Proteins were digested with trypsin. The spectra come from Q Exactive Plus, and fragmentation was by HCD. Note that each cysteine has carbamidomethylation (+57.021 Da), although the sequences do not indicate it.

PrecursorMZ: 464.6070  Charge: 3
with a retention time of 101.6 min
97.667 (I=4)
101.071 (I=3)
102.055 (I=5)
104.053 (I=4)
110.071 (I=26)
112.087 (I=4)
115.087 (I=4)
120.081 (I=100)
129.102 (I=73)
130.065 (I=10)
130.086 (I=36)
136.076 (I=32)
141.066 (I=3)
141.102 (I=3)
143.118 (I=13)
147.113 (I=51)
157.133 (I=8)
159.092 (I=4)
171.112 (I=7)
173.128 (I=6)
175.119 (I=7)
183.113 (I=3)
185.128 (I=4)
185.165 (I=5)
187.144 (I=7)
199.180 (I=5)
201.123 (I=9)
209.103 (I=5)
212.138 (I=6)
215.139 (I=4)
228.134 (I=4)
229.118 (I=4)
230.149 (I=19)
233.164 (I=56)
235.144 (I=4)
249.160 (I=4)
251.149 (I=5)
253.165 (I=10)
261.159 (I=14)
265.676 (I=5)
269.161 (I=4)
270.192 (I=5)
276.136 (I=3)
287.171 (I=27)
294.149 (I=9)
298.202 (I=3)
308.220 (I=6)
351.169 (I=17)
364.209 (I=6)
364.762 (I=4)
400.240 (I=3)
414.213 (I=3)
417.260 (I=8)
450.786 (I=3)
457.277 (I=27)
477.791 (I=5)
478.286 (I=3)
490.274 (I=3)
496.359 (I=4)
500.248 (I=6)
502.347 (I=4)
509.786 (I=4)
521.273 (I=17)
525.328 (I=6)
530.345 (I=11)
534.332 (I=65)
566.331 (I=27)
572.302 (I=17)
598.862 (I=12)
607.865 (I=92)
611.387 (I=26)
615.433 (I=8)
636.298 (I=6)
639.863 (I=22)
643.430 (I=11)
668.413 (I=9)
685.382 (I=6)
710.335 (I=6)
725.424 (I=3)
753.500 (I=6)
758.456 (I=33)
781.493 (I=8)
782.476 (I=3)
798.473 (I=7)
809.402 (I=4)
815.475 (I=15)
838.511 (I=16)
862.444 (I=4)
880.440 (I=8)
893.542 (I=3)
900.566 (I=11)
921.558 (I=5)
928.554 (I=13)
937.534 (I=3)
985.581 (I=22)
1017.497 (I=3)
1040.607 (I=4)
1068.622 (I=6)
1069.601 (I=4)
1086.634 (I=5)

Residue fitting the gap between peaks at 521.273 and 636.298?
They sit 115.025 apart, and that matches asparagine (N) with deamidation (residue mass 115.027).

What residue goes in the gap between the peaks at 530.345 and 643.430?
A difference of 113.085 is observed; it matches leucine or isoleucine (L/I), residue mass 113.084.

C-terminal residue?
K = lysine.

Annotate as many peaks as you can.
120.081 (immonium F); 607.865 (y(11)-CH4SO++); 129.102 (y(1)-H2O); 534.332 (y(10)-CH4SO++); 233.164 (a(2)); 147.113 (y(1)); 130.086 (y(1)-NH3); 287.171 (y(3)-CH4SO); 457.277 (y(5)-CH4SO); 566.331 (y(10)++); 639.863 (y(11)++); 230.149 (y(2)-CH4SO); 521.273 (y(5)); 351.169 (y(3)); 572.302 (y(6)-CH4SO); 261.159 (b(2)); 928.554 (b(8)); 530.345 (b(4)); 643.430 (b(5)); 900.566 (a(8)); 294.149 (y(2)); 417.260 (int(FIR)); 615.433 (a(5)); 798.473 (y(8)-CH4SO); 685.382 (y(7)-CH4SO); 636.298 (y(6)); 265.676 (b(4)++); 477.791 (y(9)-CH4SO++); 502.347 (a(4)); 112.087 (immonium R-NH3); 104.053 (immonium M); 509.786 (y(9)++); 228.134 (int(GLG)); 496.359 (int(IRIL)); 276.136 (y(2)-H2O)

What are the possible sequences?
IFIRILN[Deamidated]GLGM[Oxidation]K
Reliability: confident
Other candidates: none

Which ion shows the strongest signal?
m/z 120.081 is immonium F: the immonium ion of phenylalanine.